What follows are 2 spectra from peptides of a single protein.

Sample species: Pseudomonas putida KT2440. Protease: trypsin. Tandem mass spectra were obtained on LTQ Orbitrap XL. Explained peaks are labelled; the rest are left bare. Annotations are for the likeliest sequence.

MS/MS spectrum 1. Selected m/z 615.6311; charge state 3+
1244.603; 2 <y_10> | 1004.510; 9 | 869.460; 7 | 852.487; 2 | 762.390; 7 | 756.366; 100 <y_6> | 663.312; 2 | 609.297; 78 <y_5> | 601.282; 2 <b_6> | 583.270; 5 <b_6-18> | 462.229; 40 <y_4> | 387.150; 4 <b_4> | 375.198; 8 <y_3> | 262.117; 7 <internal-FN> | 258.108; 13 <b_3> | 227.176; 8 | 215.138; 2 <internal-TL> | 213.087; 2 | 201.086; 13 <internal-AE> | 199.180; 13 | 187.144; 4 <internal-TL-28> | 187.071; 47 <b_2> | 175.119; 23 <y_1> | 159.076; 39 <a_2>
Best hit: DAAETLFNNLFFSAER
Chance of being right: 99%
Lower-ranked matches: nothing close

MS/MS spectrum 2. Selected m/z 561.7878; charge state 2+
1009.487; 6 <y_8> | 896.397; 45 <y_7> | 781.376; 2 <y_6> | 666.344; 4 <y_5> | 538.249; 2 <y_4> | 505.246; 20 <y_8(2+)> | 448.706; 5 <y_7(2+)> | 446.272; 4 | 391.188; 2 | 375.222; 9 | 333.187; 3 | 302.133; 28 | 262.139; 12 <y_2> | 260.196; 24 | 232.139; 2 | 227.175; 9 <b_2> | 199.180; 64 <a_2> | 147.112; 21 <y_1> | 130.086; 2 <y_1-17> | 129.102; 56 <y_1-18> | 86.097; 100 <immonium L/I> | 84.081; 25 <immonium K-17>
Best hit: LLDDKFEDK
Chance of being right: 99%
Lower-ranked matches: nothing close

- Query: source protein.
  DNA-directed RNA polymerase subunit beta (rpoB, Q88QP2).

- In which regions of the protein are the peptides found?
  DAAETLFNNLFFSAER (384-399), LLDDKFEDK (1041-1049).

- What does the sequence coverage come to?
  Of 1357 residues, they cover 25 (2%).